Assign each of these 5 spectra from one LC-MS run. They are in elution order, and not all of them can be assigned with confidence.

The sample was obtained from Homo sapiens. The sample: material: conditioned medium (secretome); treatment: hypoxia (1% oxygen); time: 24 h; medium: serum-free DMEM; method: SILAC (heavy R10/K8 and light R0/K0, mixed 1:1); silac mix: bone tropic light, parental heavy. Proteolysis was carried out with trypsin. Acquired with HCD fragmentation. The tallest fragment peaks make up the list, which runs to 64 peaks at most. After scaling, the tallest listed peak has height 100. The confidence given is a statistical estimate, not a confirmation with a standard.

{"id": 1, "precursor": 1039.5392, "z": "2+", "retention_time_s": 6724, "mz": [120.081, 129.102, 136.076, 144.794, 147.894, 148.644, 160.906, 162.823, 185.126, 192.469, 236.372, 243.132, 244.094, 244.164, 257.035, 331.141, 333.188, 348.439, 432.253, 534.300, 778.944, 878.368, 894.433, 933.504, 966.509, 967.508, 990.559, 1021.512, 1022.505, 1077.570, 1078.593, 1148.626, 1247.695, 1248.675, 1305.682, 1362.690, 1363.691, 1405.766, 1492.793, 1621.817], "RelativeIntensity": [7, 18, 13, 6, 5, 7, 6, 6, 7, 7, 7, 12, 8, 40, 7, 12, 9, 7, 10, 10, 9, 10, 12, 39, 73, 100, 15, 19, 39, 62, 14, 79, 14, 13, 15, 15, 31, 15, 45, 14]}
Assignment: IEVNESGTVASSSTAVIVSAR isolated at M+1 - 0.90
Labelled peaks: 243.132 b2 | 333.188 y3 | 432.253 y4 | 990.559 y10 | 1077.570 y11 | 1148.626 y12 | 1247.695 y13 | 1405.766 y15 | 1492.793 y16 | 1621.817 y17

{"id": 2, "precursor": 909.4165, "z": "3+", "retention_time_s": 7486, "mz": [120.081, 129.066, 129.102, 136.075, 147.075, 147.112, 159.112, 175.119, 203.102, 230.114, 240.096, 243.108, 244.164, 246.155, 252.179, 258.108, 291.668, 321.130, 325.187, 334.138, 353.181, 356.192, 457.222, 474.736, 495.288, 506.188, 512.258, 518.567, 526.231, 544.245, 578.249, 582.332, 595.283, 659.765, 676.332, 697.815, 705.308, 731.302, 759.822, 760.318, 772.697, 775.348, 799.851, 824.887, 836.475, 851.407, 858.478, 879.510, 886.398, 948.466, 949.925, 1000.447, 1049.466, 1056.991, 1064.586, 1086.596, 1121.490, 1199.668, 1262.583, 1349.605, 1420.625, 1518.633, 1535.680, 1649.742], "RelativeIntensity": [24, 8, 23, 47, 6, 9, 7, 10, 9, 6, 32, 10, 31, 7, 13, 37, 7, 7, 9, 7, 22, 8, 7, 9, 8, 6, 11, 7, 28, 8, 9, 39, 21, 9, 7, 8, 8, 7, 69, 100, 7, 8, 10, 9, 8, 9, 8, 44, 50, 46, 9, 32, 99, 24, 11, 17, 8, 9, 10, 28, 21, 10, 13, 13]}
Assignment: EQINQLTSYIDASNVYGSTEHEAR isolated at M+1 - 0.70; or EQIN(deam)QLTSYIDASNVYGSTEHEAR - 0.15; or EQINQ(deam)LTSYIDASNVYGSTEHEAR - 0.05
Labelled peaks, taking the likeliest candidate: 136.075 immonium Y | 175.119 y1 | 230.114 a2 | 240.096 b2-18 | 243.108 internal-NQ | 246.155 y2 | 258.108 b2 | 353.181 b3-18 | 356.192 internal-QIN | 512.258 y4 | 595.283 b5-18 | 759.822 y14-17^2 | 760.318 y14-17^2+i | 824.887 y15^2 | 886.398 y8 | 949.925 y17^2 | 1000.447 y18^2 | 1049.466 y9 | 1056.991 y19^2 | 1262.583 y11 | 1349.605 y12 | 1420.625 y13 | 1518.633 y14-17 | 1535.680 y14

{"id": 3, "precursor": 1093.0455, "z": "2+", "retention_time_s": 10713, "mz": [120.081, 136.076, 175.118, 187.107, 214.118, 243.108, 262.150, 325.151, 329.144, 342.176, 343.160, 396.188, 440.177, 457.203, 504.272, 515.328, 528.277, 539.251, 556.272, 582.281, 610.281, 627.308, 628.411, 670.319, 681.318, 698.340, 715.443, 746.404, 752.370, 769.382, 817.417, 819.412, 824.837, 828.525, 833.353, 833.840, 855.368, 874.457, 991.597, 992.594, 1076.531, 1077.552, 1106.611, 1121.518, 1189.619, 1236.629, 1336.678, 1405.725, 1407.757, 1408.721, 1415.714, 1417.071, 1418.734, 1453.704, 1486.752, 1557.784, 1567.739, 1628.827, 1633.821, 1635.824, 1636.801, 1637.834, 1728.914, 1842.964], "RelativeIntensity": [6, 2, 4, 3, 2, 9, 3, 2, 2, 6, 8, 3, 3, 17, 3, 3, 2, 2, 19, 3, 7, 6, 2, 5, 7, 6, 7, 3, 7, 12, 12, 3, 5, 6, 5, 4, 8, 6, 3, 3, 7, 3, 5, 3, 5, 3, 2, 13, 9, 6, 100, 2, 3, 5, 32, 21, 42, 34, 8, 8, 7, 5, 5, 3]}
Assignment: DVQNVAAAPELAMGALELESR isolated at M+1 - 0.90
Labelled peaks: 175.118 y1 | 187.107 a2 | 214.118 internal-NV | 243.108 internal-QN | 262.150 y2 | 325.151 b3-18 | 342.176 internal-VQN | 343.160 b3 | 440.177 b4-17 | 457.203 b4 | 504.272 y4 | 528.277 a5 | 556.272 b5 | 610.281 b6-17 | 627.308 b6 | 681.318 b7-17 | 698.340 b7 | 746.404 y6 | 769.382 b8 | 874.457 y8 | 1076.531 y10 | 1189.619 y11 | 1415.714 y13 | 1486.752 y14 | 1557.784 y15 | 1628.827 y16

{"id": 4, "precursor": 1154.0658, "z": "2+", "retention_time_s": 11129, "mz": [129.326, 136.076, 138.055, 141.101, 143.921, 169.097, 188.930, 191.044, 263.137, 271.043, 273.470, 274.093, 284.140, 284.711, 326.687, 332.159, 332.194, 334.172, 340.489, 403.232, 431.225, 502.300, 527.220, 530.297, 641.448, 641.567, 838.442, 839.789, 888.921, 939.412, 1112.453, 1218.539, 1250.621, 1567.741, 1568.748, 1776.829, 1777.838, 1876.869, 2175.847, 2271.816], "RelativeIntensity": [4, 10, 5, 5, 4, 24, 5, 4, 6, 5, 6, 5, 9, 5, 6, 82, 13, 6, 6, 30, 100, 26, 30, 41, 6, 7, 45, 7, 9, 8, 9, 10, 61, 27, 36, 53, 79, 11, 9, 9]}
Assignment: PAYVVPWQDPWEPFYVAGGK isolated at M+1 - 0.90
Labelled peaks: 136.076 immonium Y | 141.101 a2 | 169.097 b2 | 263.137 internal-YV | 284.140 internal-PW | 332.159 b3 | 332.194 y4 | 403.232 a4 | 431.225 b4 | 502.300 a5 | 527.220 internal-PWQD | 530.297 b5 | 838.442 y8 | 888.921 y15^2 | 1250.621 y11 | 1776.829 y15 | 1777.838 y15+i

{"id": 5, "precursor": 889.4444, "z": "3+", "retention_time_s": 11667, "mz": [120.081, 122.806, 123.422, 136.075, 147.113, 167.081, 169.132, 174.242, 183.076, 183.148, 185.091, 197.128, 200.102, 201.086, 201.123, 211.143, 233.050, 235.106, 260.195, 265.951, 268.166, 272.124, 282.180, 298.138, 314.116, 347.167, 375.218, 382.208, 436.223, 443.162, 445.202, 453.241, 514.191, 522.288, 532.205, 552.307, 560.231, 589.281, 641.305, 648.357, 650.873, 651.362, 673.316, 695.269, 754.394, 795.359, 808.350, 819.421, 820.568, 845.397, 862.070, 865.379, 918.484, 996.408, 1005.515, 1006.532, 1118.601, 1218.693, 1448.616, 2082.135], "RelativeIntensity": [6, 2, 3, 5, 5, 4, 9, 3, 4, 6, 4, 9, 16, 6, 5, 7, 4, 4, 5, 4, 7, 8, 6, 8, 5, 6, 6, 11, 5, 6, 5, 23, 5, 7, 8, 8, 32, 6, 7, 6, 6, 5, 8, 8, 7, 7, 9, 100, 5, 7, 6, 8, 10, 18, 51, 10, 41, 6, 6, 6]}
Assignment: EMAEAYLGMPVANAVISVPAEFDLK isolated at M+1 - 0.90
Labelled peaks: 120.081 immonium F | 136.075 immonium Y | 147.113 y1 | 169.132 internal-PV-28 | 183.076 internal-AE-18 | 197.128 internal-PV | 201.086 internal-AE | 201.123 internal-IS | 235.106 internal-AY | 260.195 y2 | 268.166 internal-PVA | 272.124 internal-AEA | 298.138 internal-PAE | 314.116 b3-18 | 375.218 y3 | 382.208 internal-PVAN | 443.162 b4-18 | 445.202 internal-PAEF | 453.241 internal-PVANA | 514.191 b5-18 | 522.288 y4 | 532.205 b5 | 552.307 internal-PVANAV | 560.231 internal-PAEFD | 673.316 internal-PAEFDL | 695.269 b6 | 808.350 b7 | 819.421 y7 | 865.379 b8 | 918.484 y8 | 996.408 b9 | 1005.515 y9 | 1118.601 y10